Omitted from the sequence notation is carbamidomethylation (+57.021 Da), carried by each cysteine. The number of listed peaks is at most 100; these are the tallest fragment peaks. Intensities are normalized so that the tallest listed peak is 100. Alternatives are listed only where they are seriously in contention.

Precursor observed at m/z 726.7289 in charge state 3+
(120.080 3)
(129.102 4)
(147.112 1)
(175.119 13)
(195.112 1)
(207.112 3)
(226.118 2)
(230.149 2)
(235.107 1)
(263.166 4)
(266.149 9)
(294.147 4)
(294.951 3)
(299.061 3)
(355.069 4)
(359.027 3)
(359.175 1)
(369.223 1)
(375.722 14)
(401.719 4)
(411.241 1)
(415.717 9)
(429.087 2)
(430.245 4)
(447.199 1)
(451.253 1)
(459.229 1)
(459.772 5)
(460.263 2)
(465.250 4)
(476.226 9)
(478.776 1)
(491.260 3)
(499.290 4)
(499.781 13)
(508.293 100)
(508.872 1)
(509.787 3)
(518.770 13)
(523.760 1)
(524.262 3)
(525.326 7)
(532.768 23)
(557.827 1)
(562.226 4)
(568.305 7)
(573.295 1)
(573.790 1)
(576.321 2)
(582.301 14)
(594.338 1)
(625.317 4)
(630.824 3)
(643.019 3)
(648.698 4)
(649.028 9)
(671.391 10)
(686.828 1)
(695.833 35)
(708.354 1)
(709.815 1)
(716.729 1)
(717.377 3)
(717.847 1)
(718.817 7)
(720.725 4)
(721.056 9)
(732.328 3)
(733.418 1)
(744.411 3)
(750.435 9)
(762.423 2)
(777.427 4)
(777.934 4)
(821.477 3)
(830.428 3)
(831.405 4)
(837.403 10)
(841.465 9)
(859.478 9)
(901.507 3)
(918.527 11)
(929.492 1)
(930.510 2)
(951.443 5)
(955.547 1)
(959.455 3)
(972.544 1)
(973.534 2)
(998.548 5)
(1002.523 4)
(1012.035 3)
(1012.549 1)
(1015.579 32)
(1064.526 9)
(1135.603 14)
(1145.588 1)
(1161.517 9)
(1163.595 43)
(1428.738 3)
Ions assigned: y1 175.119, y4 525.326, y4^2 263.166, y6 750.435, y6^2 375.722, y7 821.477, y7^2 411.241, y8 918.527, y8^2 459.772, y9 1015.579, y9^2 508.293, y10^2 557.827, y12^2 671.391, y14^2 777.427, y17^2 972.544, y17^3 648.698, b2 235.107, b5 625.317, b7 837.403, b8 951.443, b8^2 476.226, b9 1064.526, b9^2 532.768, b10 1163.595, b10^2 582.301, b11^2 630.824, b13 1428.738, b18^2 1002.523, y8-17 901.507, y8-17^2 451.253, y9-17 998.548, y9-17^2 499.781, b9-18^2 523.760, b10-18 1145.588, b10-18^2 573.295, b10-17^2 573.790, a2 207.112, a10 1135.603, precursor-18^3 720.725, precursor-17^3 721.056, int(PP) 195.112, int(PQ) 226.118, int(PPA) 266.149, int(PPAPQ) 491.260, int(PQPPR) 576.321, F immonium 120.080, y17^3 iso1 649.028, y14^2 iso1 777.934
Peptide call: FSPHRPDNLVPPAPQPPRR (prob. 0.99)
Monoisotopic mass: 2177.1606 Da
Precursor mass error: +1.9 ppm
Protein match: Thrombospondin type-1 domain-containing protein 4 (THSD4, Q6ZMP0)
Precursor neutral mass: 2177.165 Da

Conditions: Derived from Homo sapiens. Cleavage enzyme: trypsin. The experiment used HCD for fragmentation.